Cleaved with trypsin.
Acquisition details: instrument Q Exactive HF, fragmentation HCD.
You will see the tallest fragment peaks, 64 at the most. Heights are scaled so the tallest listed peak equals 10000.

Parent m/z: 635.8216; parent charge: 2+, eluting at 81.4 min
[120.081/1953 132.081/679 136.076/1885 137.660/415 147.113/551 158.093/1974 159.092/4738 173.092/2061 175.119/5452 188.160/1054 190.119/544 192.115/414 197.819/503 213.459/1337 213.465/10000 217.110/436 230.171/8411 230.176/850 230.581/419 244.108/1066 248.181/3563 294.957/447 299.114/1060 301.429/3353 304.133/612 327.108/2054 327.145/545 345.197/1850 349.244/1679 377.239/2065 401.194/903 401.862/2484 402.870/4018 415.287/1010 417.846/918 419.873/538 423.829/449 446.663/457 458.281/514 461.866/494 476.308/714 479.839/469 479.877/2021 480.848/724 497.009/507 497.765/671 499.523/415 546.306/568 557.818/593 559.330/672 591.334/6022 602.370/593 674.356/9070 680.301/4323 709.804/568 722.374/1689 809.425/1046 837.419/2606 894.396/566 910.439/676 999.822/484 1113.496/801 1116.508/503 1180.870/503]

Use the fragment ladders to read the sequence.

Neutral precursor mass: 1269.629 Da, from m/z 635.8216 at charge 2+.

y series, read from the C-terminus, beginning at water plus a proton (19.018):
y1 175.119: +156.101 = R
y? 680.301: +505.182 = a stretch that the mass alone does not identify
y? 894.396: +214.095 = a gap that could be D + V
Delta (MH+ - last y): 376.24 = F with the terminal +229.16

b-ion series, N-terminus onward, starting at 1.007 (a proton):
b1 377.239: +376.232 = F with the terminal +229.16
b2 476.308: +99.069 = V
b3 591.334: +115.026 = D
b4 722.374: +131.040 = M
b6 910.439: +188.065 = a gap that could be G + M, or S + T
Final b -> MH+ less water: 342.19 = a gap that could be R + W

b 910.439 plus y 175.119 differs from the neutral mass plus two protons by 186.09 = W

Together the steps give [+229.1629]-FVDM(188.065 Da)WR, with each open stretch written as its mass.

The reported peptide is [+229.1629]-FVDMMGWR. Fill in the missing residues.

188.065 Da is MG, whose residues add up to 188.062.
Whole peptide: calculated 1269.620 Da, measured 1269.629.

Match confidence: 99%
Marked peaks: 230.17 cleaved tag | 591.33 b3 | 175.12 y1 | 159.09 immonium W | 680.30 y5 | 377.24 b1 | 158.09 y1-NH3 | 120.08 immonium F | 722.37 b4 | 349.24 a1 | 401.19 y3-NH3 | 476.31 b2 | 910.44 b6 | 894.40 y7